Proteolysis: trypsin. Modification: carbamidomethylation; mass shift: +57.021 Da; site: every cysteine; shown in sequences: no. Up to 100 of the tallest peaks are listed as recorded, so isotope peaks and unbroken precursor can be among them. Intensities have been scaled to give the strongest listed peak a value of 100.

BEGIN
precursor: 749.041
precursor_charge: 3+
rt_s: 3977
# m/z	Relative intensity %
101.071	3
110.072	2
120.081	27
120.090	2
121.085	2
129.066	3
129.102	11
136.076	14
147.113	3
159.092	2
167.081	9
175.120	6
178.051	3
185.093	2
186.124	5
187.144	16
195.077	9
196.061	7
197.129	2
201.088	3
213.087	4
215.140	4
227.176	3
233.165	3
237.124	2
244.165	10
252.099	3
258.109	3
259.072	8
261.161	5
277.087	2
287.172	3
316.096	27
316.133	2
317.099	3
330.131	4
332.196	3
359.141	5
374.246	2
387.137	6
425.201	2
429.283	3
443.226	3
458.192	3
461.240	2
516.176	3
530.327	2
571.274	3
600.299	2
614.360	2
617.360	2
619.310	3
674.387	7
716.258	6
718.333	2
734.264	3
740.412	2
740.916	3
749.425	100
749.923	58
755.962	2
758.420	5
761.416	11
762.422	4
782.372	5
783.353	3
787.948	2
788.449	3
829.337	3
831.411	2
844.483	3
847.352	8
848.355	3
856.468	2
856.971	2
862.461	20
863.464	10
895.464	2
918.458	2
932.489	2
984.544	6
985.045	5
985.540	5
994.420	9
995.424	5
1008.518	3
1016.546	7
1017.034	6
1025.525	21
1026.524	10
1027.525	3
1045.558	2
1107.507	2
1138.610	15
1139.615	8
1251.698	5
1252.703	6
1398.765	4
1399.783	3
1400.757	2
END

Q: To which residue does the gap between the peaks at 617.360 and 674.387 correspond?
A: The gap equals 57.027 and corresponds to glycine (G), which has a residue mass of 57.021.

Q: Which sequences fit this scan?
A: EM[Oxidation]GAEEALFILYTSGSTGKPK, 99%

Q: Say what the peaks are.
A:
* 120.081 = imm. F
* 316.096 = b_3-H2O
* 1025.525 = y_10
* 862.461 = y_9
* 1138.610 = y_11
* 136.076 = imm. Y
* 761.416 = y_8
* 129.102 = y_1-H2O
* 1026.524 = y_10 isotope
* 244.165 = y_2
* 863.464 = y_9 isotope
* 994.420 = b_9
* 1139.615 = y_11 isotope
* 259.072 = b_2-H2O
* 847.352 = b_8
* 674.387 = y_7
* 1252.703 = y_12 isotope
* 387.137 = b_4-H2O
* 716.258 = b_7-H2O
* 186.124 = GK internal
* 1251.698 = y_12
* 995.424 = b_9 isotope
* 261.161 = LF internal
* 330.131 = AEE internal
* 213.087 = b_2-CH4SO
* 762.422 = y_8 isotope
* 1398.765 = y_13
* 258.109 = GAE internal
* 734.264 = b_7
* 227.176 = IL internal
* 332.196 = ALF internal
* 829.337 = b_8-H2O
* 233.165 = LF-CO internal
* 516.176 = b_5-H2O
* 147.113 = y_1
* 848.355 = b_8 isotope
* 783.353 = b_8-CH4SO
* 1027.525 = y_10 2nd isotope
* 201.088 = AE internal
* 101.071 = GA-CO internal
* 287.172 = TGK internal
* 317.099 = b_3-H2O isotope
* 129.066 = GA internal
* 429.283 = y_4
* 1107.507 = b_10
* 277.087 = b_2
* 617.360 = y_6
* 121.085 = imm. F isotope
* 374.246 = LFI internal
* 530.327 = y_5
* 461.240 = EALF internal
* 856.971 = y_16++ isotope
* 856.468 = y_16++

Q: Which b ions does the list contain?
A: b2, b7, b8, b9 and b10.

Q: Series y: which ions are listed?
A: y1, y2, y4, y5, y6, y7, y8, y9, y10, y11, y12, y13 and y16.

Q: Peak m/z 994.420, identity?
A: The peak at m/z 994.420 comes from b_9, that is, the first 9 residues (EMGAEEALF), charge 1+.